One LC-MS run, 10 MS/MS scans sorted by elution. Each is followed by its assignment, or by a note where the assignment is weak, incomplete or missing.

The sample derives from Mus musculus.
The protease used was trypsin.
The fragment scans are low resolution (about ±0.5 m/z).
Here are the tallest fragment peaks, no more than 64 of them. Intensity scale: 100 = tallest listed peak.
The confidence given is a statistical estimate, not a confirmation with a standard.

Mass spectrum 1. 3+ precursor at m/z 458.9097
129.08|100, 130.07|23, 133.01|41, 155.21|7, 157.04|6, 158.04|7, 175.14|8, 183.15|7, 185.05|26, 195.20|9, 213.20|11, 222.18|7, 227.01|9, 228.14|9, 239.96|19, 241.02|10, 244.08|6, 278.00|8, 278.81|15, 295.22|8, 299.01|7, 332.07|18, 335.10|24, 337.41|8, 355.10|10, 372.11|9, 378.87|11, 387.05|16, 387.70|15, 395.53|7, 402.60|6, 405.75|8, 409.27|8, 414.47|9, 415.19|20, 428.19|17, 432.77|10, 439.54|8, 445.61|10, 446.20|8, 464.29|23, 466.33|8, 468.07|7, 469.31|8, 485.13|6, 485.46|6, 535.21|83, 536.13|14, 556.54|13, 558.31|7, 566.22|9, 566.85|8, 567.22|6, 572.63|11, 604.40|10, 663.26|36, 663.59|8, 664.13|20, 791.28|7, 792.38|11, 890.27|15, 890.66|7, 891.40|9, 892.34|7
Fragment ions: y(1) +R = 175.14 | y(2) +C(cam) = 335.10 | y(3) +E = 464.29 | y(4) +A = 535.21 | y(5) +K = 663.26 | y(5)^2 = 332.07 | y(6) +Q = 791.28 | y(7) +V = 890.27 | y(7)^2 = 445.61 | b(2) +DQ = 244.08 | b(3) +K = 372.11 | b(4) +I = 485.13 | y(1)-H2O = 157.04 | y(1)-NH3 = 158.04 | b(2)-NH3 = 227.01 | b(3)-NH3 = 355.10 | y(9)^2 or b(5)-H2O = 566.22 | y(4)+i = 536.13
Sequences that fit:
1. DQKIVQKAEC(cam)R: 99%
Modified residues: carbamidomethylation on C10
Calculated mass: 1373.7085 Da
Explained intensity: 33%
Backbone bonds with an ion: 9 of 10
Observed mass: 1373.707 Da

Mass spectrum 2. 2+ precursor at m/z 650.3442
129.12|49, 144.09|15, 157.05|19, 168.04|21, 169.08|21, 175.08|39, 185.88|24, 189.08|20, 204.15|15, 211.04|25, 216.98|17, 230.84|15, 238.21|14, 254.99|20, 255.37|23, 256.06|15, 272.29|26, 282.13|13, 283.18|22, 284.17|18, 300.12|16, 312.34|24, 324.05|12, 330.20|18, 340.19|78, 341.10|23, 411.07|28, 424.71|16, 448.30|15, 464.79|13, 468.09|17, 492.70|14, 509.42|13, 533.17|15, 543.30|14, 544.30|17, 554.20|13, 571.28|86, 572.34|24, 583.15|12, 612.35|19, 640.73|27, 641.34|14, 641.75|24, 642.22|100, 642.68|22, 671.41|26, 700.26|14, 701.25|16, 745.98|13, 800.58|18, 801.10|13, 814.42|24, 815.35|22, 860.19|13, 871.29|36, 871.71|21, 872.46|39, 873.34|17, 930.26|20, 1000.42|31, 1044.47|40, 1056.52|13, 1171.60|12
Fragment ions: y(1) +R = 175.08 | y(2) +P = 272.29 | y(9) = 1044.47 | b(6) = 671.41 | y(1)-H2O = 157.05 | y(5)-NH3 = 612.35 | b(2)-H2O = 238.21 | a(1) = 129.12 | prec-H2O^2 = 641.34 | prec-NH3^2 = 642.22
Sequences that fit:
1. RVDSVNPPYPR: 60%
Observed mass: 1298.674 Da

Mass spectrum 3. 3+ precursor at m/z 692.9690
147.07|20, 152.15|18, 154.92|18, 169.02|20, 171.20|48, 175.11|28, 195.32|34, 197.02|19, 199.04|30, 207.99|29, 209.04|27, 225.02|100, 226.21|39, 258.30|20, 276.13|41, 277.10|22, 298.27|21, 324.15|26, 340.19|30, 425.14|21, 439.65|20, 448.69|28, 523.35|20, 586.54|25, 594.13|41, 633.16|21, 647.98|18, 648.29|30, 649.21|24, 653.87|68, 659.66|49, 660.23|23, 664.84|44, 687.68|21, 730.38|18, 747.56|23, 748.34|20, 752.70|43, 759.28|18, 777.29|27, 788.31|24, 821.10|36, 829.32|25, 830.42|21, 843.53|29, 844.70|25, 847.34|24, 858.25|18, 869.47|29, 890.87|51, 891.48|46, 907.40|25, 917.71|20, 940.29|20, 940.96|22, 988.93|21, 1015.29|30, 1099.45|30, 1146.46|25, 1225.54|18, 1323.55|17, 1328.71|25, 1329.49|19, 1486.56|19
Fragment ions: no ion series assigned
Sequences that fit: unassigned
Observed mass: 2075.885 Da

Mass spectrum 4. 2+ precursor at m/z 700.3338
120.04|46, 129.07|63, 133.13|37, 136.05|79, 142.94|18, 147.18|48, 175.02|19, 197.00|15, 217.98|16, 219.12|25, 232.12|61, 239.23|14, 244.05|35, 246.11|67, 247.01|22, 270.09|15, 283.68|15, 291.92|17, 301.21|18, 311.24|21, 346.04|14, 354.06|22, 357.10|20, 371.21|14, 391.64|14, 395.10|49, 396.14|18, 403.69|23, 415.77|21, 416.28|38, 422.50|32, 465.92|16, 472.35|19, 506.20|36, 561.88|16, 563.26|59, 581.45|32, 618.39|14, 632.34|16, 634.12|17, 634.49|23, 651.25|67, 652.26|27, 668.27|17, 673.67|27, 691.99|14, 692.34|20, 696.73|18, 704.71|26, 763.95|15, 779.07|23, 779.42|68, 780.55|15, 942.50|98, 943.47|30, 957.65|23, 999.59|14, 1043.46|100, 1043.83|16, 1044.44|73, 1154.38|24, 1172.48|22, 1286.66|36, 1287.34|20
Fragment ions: y(1) +K = 147.18 | y(5) = 692.34 | y(6) +S = 779.42 | y(7) +Y = 942.50 | y(8) +T = 1043.46 | b(2) +KD = 244.05 | b(5)^2 +LTY = 311.24 | y(1)-H2O = 129.07 | imm. Y = 136.05 | y(6)+i = 780.55 | y(7)+i = 943.47
Sequences that fit:
1. KDLTYSC(cam)RDNK: 60%
Observed mass: 1398.653 Da

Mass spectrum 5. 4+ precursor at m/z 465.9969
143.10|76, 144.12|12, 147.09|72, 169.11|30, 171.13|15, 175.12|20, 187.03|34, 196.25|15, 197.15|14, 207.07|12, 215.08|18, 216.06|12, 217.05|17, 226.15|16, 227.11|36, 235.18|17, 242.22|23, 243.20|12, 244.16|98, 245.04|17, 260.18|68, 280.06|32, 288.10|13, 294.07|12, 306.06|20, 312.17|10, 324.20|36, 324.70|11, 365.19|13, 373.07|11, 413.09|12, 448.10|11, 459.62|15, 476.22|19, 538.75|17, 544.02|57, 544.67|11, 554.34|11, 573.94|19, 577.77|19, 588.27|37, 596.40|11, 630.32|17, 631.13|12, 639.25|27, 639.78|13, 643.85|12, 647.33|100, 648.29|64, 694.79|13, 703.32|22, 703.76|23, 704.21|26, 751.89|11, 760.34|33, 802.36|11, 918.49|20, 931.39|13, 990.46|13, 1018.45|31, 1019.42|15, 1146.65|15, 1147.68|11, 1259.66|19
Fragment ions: y(1) +K = 147.09 | y(2) +L = 260.18 | y(4) +SE = 476.22 | y(6) +LD = 704.21 | y(9)^2 +QSR = 538.75 | y(11)^2 +SD = 639.25 | y(12)^2 +K = 703.76 | y(13)^2 +L = 760.34 | y(15)^3 +DQ = 588.27 | b(2) +VD = 215.08 | y(2)-H2O = 242.22 | a(2) = 187.03
Sequences that fit:
1. VDQLKSDQSRLDSELK: 98%
Modified residues: none
Calculated mass: 1859.9589 Da
Explained intensity: 26%
Backbone bonds with an ion: 10 of 15
Observed mass: 1859.958 Da

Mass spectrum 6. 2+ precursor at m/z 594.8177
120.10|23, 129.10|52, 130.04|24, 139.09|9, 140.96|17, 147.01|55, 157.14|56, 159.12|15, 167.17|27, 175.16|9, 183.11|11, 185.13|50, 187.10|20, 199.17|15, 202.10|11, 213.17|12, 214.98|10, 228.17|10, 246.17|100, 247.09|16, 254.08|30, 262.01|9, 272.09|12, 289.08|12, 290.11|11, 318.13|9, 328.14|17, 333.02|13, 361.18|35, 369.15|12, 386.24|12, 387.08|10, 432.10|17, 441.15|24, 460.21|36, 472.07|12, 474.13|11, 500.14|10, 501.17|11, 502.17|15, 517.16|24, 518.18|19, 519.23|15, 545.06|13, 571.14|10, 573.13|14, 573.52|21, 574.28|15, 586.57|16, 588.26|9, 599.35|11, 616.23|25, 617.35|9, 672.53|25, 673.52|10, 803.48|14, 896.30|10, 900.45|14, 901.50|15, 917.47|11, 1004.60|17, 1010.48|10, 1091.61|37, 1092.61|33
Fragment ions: no ion series assigned
Sequences that fit: no peptide assigned
Observed mass: 1187.621 Da

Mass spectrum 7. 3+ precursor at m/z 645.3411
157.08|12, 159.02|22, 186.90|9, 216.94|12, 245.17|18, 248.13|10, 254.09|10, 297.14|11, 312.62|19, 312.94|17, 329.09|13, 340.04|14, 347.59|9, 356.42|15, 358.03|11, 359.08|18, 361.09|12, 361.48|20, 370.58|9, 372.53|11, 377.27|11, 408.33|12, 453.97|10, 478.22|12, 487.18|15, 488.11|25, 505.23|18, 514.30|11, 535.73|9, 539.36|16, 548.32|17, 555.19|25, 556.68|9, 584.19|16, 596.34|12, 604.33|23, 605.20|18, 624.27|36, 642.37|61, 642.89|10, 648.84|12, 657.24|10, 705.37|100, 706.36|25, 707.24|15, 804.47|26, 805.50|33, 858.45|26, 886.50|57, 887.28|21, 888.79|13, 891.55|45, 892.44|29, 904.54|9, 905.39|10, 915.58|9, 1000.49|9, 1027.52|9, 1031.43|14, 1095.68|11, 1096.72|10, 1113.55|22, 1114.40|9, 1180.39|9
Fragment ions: no ion series assigned
Sequences that fit: unknown
Observed mass: 1933.001 Da

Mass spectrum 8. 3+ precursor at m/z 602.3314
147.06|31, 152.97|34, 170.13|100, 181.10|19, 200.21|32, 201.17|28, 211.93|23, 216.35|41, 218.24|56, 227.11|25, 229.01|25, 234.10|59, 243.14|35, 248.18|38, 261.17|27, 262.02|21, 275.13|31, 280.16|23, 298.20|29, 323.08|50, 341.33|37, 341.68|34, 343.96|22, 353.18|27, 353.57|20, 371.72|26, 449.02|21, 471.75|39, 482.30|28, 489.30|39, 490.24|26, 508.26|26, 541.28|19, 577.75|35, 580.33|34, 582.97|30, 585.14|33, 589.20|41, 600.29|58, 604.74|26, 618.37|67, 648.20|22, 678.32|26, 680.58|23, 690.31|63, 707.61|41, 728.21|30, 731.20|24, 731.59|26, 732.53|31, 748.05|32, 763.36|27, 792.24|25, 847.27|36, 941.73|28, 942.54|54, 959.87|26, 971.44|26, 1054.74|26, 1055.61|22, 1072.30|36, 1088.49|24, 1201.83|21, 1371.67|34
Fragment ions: y(1) +K = 147.06 | y(2) +T = 248.18 | y(3)^2 +L = 181.10 | y(4) +Q = 489.30 | y(5) +E = 618.37 | y(6) +L = 731.59 | y(9) +ENN = 1088.49 | y(10) +L = 1201.83 | b(3)-NH3 = 353.18 | b(4)^2 or a(2) = 229.01
Sequences that fit:
1. QKISFLENNLEQLTK: 98%
Modified residues: none
Calculated mass: 1803.9731 Da
Explained intensity: 15%
Backbone bonds with an ion: 8 of 14
Observed mass: 1803.972 Da

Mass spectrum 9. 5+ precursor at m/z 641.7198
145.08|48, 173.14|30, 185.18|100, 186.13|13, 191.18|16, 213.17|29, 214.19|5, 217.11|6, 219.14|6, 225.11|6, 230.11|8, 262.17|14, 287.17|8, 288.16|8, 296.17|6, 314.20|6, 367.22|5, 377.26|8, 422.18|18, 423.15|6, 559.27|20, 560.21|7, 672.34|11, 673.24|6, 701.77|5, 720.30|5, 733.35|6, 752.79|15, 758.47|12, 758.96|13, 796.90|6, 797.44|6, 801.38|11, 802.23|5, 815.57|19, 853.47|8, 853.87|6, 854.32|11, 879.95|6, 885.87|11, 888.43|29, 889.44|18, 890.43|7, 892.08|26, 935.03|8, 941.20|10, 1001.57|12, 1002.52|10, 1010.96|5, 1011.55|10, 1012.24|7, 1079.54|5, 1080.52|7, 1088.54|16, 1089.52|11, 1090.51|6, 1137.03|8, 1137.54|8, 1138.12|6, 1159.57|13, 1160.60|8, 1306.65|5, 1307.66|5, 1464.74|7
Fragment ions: no ion series assigned
Sequences that fit: unidentified
Observed mass: 3203.563 Da

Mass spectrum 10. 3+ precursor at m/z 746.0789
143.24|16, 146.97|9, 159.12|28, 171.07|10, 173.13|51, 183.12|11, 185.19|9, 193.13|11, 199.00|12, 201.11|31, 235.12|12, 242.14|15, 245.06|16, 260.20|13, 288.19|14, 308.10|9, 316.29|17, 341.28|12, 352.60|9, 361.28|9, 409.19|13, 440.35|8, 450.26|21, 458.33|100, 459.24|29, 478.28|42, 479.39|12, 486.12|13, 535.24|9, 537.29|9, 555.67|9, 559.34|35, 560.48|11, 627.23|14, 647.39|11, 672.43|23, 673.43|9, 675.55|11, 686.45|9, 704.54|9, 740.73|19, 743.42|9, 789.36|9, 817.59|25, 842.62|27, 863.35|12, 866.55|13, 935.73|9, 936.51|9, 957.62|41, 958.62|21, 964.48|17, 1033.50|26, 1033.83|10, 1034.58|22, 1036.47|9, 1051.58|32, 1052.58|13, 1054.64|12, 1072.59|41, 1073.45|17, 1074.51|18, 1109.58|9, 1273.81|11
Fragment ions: no ion series assigned
Sequences that fit: no confident match
Observed mass: 2235.215 Da